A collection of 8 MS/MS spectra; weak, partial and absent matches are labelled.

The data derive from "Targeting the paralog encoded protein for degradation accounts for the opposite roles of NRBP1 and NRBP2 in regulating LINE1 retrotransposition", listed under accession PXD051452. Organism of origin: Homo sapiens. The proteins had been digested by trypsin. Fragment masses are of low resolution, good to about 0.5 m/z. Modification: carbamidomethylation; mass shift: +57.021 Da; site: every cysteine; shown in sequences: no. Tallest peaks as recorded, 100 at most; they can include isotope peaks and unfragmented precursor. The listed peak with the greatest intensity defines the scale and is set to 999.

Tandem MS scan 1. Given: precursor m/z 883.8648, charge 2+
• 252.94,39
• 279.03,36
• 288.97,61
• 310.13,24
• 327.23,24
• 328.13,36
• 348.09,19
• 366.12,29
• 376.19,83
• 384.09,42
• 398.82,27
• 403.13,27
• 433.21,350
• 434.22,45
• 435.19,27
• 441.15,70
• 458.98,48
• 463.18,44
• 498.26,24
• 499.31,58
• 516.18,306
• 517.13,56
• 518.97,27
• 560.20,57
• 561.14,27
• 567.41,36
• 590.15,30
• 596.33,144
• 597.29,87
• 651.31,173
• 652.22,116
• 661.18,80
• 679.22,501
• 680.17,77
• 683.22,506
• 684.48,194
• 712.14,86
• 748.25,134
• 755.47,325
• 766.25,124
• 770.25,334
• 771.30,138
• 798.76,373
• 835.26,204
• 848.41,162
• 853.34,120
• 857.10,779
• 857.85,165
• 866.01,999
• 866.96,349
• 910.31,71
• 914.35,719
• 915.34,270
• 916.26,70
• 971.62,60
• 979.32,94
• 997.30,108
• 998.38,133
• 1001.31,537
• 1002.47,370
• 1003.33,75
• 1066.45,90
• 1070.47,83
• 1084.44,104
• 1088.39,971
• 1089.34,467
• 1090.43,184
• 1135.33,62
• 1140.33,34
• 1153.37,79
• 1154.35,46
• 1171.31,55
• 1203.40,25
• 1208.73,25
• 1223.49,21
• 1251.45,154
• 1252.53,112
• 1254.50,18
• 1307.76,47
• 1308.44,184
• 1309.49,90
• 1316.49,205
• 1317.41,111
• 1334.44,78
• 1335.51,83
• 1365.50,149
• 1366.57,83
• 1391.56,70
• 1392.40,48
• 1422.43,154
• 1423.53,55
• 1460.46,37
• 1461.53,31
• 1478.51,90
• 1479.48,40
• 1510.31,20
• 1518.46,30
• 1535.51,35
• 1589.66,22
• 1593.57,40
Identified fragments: 288.97 y3+, 376.19 y4+, 433.21 y5+, 596.33 y6+, 683.22 y7+, 770.25 y8+, 914.35 y10+, 1001.31 y11+, 1088.39 y12+, 1251.45 y13+, 1308.44 y14+, 1365.50 y15+, 1422.43 y16+, 755.47 y17++, 798.76 y18++, 458.98 b6+, 516.18 b7+, 679.22 b8+, 766.25 b9+, 853.34 b10+, 910.31 b11+, 997.30 b12+, 1084.44 b13+, 1171.31 b14+, 1334.44 b15+, 1391.56 b16+, 1478.51 b17+, 1535.51 b18+, 1070.47 y12-H2O+, 384.09 b5-H2O+, 441.15 b6-H2O+, 498.26 b7-H2O+, 661.18 b8-H2O+, 748.25 b9-H2O+, 835.26 b10-H2O+, 979.32 b12-H2O+, 1153.37 b14-H2O+, 1316.49 b15-H2O+, 1460.46 b17-H2O+, 434.22 y5+ iso1, 517.13 b7+ iso1, 680.17 b8+ iso1, 771.30 y8+ iso1, 915.34 y10+ iso1, 1002.47 y11+ iso1, 1089.34 y12+ iso1, 1154.35 b14-H2O+ iso1, 1252.53 y13+ iso1, 1309.49 y14+ iso1, 1317.41 b15-H2O+ iso1, 1366.57 y15+ iso1, 1392.40 b16+ iso1, 1423.53 y16+ iso1, 1461.53 b17-H2O+ iso1, 1479.48 b17+ iso1
Hits:
1. (+26)-GSSSGGGYSSGSSSYGSGGR (confidence 65%)
2. anything else (confidence 35%)
Neutral mass: 1765.715 Da

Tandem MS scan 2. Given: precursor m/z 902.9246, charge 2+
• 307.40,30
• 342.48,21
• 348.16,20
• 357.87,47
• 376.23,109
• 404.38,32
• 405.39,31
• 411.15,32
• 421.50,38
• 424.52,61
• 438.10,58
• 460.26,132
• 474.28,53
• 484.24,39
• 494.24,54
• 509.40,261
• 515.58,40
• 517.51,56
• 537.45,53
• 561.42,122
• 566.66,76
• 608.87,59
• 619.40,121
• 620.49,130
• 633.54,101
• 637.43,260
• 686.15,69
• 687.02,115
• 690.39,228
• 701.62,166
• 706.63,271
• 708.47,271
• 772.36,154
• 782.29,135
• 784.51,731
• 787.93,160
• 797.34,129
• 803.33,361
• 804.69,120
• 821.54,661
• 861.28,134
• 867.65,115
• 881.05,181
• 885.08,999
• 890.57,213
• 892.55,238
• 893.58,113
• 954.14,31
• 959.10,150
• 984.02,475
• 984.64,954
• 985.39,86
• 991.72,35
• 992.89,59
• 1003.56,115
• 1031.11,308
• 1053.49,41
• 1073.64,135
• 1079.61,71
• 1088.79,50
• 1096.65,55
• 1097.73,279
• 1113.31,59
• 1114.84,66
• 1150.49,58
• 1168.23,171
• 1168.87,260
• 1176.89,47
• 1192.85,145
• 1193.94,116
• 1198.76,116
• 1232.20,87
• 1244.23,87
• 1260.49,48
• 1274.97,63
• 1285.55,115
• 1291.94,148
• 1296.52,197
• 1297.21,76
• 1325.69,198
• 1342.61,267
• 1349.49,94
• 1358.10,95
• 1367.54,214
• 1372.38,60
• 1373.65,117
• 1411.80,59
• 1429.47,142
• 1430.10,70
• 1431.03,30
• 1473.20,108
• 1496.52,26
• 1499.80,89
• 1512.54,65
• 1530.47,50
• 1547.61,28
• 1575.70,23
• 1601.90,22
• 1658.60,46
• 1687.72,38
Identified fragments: 509.40 y4+, 637.43 y5+, 784.51 y6+, 984.64 y8+, 1097.73 y9+, 1198.76 y10+, 376.23 b3+, 708.47 b7+, 821.54 b8+, 619.40 y5-H2O+, 620.49 y5-NH3+, 1079.61 y9-H2O+, 1411.80 y13-H2O+, 706.63 y13-H2O++, 690.39 b7-H2O+, 890.57 b9-H2O+, 1003.56 b10-H2O+, 348.16 a3+
Hits:
1. DPYSGSTISLFQAM(diox)QK (confidence 90%)
PTMs: dioxidation on M14
Chemical formula: C78H121N19O28S
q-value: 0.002
Neutral mass: 1803.835 Da

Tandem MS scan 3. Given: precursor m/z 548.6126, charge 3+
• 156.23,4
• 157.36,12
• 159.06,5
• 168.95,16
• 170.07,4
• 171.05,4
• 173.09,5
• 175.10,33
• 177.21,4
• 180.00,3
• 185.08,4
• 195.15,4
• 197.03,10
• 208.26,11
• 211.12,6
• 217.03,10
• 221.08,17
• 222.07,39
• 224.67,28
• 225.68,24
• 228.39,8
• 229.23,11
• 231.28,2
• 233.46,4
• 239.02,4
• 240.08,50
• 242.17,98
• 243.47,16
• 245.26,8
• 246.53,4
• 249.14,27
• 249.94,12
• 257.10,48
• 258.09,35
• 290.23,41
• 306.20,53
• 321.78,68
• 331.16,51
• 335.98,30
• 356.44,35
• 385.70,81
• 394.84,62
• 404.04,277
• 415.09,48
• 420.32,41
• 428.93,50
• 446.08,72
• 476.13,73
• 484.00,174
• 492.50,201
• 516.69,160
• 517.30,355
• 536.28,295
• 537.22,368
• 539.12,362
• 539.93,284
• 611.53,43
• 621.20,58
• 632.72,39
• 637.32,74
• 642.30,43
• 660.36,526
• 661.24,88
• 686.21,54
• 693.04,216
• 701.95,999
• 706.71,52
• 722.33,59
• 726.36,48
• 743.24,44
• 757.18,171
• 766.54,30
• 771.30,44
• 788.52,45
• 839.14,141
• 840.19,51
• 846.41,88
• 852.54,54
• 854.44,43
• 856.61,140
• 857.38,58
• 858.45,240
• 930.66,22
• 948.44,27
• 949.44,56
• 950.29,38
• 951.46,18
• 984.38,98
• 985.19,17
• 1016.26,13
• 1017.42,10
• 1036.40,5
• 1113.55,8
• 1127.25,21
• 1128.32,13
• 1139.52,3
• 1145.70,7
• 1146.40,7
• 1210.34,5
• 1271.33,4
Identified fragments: 175.10 y1+, 290.23 y2+, 404.04 y3+, 517.30 y4+, 660.36 y5+, 788.52 y6+, 394.84 y6++, 637.32 y10++, 701.95 y11++, 242.17 b2+, 743.24 b6+, 856.61 b7+, 428.93 b7++, 984.38 b8+, 492.50 b8++, 642.30 y5-H2O+, 385.70 y6-H2O++, 693.04 y11-H2O++, 757.18 y12-H2O++, 484.00 b8-H2O++, 661.24 y5+ iso1, 985.19 b8+ iso1
Hits:
1. LQEKEDLQE(me)LNDR (confidence 90%)
PTMs: methylation on E9
Chemical formula: C68H114N20O27
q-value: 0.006
Neutral mass: 1642.816 Da

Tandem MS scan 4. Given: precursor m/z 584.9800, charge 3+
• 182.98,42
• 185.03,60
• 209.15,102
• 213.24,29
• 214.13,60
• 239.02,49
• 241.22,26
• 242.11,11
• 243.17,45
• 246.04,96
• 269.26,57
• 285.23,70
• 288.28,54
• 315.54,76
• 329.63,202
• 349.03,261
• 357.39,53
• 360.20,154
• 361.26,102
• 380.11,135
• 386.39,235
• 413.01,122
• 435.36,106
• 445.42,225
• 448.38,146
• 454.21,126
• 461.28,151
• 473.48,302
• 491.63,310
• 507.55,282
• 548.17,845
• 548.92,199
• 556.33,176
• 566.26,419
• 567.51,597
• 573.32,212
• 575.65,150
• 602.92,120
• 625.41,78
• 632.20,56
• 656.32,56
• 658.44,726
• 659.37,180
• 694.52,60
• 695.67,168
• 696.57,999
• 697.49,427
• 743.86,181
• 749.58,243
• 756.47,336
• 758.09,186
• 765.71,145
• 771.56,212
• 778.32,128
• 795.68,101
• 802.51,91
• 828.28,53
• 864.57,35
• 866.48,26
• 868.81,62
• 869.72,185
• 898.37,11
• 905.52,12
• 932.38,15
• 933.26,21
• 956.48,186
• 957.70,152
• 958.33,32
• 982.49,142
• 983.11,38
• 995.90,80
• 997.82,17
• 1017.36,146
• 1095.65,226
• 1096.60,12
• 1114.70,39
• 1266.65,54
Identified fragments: 361.26 y3+, 448.38 y4+, 658.44 y6+, 771.56 y7+, 386.39 y7++, 997.82 y9+, 756.47 b7+, 435.36 b8++, 982.49 b9+, 491.63 b9++, 1095.65 b10+, 548.17 b10++, 659.37 y6+ iso1, 1096.60 b10+ iso1
Hits:
1. (+26)-RDDGTGQLLLPLSDAR (confidence 75%)
2. anything else (confidence 25%)
Neutral mass: 1751.918 Da

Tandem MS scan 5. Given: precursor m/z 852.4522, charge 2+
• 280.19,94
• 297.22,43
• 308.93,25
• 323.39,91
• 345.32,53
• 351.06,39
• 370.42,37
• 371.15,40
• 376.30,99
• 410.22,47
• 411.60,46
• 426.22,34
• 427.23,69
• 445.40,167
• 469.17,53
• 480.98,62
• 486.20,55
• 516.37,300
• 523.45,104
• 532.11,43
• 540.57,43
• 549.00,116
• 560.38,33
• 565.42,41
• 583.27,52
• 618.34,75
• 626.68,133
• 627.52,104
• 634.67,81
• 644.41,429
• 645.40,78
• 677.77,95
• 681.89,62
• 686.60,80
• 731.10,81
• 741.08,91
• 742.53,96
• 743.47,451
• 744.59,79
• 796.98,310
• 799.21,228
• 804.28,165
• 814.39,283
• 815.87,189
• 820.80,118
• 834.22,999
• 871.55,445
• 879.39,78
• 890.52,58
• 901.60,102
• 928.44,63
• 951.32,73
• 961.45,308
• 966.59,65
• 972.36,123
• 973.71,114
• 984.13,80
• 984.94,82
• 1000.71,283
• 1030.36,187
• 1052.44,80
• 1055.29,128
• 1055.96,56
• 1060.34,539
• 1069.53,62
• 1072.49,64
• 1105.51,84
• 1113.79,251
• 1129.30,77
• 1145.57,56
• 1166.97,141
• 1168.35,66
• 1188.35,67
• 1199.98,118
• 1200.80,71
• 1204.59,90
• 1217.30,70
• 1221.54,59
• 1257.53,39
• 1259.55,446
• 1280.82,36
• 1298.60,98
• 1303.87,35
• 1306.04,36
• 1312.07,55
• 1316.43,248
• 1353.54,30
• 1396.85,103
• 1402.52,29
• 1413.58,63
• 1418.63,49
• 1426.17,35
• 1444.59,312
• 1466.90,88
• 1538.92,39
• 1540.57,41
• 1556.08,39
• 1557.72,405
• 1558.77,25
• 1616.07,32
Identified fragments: 445.40 y4+, 516.37 y5+, 644.41 y6+, 743.47 y7+, 814.39 y8+, 871.55 y9+, 1000.71 y10+, 1113.79 y11+, 376.30 b3+, 890.52 b8+, 961.45 b9+, 1060.34 b10+, 1259.55 b12+, 1316.43 b13+, 1444.59 b14+, 1557.72 b15+, 371.15 y3-NH3+, 427.23 y4-H2O+, 486.20 b4-H2O+, 1298.60 b13-H2O+, 645.40 y6+ iso1, 744.59 y7+ iso1, 1558.77 b15+ iso1
Hits:
1. (ac)-GIYQSLEGAVQAGQLK (confidence 90%)
PTMs: acetylation on the N-terminus
Chemical formula: C75H122N20O25
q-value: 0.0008
Neutral mass: 1702.890 Da

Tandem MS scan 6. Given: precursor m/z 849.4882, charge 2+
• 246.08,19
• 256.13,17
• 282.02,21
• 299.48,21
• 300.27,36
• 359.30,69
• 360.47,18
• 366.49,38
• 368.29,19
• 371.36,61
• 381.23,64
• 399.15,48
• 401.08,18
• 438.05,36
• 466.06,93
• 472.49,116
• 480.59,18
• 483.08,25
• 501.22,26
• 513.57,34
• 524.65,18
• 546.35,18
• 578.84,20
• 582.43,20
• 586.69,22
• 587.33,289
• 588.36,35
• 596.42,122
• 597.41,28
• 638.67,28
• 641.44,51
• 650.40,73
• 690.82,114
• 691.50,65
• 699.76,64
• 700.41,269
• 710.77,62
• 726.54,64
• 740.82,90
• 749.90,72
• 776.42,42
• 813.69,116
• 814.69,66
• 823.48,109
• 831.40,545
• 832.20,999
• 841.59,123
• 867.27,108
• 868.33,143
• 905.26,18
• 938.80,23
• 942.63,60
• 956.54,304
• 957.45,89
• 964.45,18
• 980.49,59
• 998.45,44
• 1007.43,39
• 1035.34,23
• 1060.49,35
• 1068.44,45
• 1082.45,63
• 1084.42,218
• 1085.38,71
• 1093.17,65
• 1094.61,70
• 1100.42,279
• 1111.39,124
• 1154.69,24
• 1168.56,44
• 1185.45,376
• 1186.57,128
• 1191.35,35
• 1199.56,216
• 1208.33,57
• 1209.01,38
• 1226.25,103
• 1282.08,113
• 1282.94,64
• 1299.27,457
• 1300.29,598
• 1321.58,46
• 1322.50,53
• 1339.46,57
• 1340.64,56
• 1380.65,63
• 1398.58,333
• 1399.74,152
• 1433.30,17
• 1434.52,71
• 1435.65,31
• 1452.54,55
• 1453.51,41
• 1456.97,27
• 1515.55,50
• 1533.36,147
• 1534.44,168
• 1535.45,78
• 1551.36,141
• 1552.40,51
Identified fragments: 246.08 y2+, 359.30 y3+, 472.49 y4+, 587.33 y5+, 700.41 y6+, 813.69 y7+, 956.54 y8+, 1084.42 y9+, 1185.45 y10+, 1299.27 y11+, 650.40 y11++, 1398.58 y12+, 699.76 y12++, 399.15 b4+, 998.45 b9+, 1111.39 b10+, 1339.46 b12+, 1452.54 b13+, 1168.56 y10-NH3+, 1380.65 y12-H2O+, 690.82 y12-H2O++, 282.02 b3-H2O+, 381.23 b4-H2O+, 596.42 b6-H2O+, 867.27 b8-H2O+, 868.33 b8-NH3+, 980.49 b9-H2O+, 1321.58 b12-H2O+, 1322.50 b12-NH3+, 1434.52 b13-H2O+, 360.47 y3+ iso1, 588.36 y5+ iso1, 597.41 b6-H2O+ iso1, 814.69 y7+ iso1, 957.45 y8+ iso1, 1085.38 y9+ iso1, 1186.57 y10+ iso1, 1340.64 b12+ iso1, 1399.74 y12+ iso1, 1453.51 b13+ iso1
Hits:
1. EAVVNTQE(me)LLDLLVK (confidence 90%)
PTMs: methylation on E8
Chemical formula: C76H132N18O25
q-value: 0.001
Neutral mass: 1696.962 Da

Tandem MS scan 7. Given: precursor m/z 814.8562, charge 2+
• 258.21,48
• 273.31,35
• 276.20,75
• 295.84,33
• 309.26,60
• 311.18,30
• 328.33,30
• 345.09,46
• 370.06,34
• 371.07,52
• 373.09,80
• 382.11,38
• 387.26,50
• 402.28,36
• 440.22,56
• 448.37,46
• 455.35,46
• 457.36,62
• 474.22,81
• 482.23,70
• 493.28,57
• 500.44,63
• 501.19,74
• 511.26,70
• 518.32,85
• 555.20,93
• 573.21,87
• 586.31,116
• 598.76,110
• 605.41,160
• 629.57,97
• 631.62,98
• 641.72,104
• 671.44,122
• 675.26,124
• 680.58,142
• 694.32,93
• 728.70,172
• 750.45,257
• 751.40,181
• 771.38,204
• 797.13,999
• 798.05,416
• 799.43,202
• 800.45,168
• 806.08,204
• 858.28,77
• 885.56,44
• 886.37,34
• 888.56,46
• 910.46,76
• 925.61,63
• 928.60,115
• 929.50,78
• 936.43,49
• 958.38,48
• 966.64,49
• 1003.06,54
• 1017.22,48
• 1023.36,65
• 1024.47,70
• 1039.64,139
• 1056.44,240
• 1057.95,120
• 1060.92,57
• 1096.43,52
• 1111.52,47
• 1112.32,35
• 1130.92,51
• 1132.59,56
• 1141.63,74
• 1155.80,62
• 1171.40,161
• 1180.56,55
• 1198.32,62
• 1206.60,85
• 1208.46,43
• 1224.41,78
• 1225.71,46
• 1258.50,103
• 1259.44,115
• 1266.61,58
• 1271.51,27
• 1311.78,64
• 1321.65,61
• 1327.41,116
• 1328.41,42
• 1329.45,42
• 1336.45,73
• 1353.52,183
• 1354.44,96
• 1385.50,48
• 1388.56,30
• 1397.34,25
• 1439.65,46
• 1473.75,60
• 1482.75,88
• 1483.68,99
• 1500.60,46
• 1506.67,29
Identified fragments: no assignments
Hits: unidentified
Neutral mass: 1627.698 Da

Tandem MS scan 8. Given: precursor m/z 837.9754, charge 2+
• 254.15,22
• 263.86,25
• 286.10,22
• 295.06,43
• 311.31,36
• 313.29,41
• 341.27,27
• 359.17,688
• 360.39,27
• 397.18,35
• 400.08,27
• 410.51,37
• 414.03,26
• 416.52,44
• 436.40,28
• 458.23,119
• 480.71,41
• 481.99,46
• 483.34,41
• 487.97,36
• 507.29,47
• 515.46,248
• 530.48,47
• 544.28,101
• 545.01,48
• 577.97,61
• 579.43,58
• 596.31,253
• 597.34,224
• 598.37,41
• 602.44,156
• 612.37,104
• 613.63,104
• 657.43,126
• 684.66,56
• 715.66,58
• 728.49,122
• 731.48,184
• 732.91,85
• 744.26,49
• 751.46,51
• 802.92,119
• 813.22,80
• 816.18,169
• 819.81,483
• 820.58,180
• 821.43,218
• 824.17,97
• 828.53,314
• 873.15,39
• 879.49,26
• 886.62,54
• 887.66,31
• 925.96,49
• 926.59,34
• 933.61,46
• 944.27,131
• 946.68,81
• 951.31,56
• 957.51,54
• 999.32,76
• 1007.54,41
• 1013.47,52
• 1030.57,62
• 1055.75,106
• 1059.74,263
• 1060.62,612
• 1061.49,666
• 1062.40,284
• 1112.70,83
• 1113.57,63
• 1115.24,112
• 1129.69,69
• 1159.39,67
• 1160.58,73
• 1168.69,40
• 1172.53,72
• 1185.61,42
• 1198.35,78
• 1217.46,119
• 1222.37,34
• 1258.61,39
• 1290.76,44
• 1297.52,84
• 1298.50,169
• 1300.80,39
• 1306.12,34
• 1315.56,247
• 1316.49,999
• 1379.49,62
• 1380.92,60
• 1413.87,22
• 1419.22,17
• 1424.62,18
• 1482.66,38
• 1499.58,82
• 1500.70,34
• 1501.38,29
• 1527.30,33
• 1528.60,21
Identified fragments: 359.17 y3+, 515.46 y4+, 612.37 y5+, 1290.76 y11+, 1160.58 b11+, 1316.49 b12+, 1298.50 b12-H2O+, 1482.66 b14-H2O+, 828.53 p-H2O++
Hits:
1. (+26)-AEGTAPLHIFPRLAR (confidence 40%)
2. anything else (confidence 60%)
Neutral mass: 1673.936 Da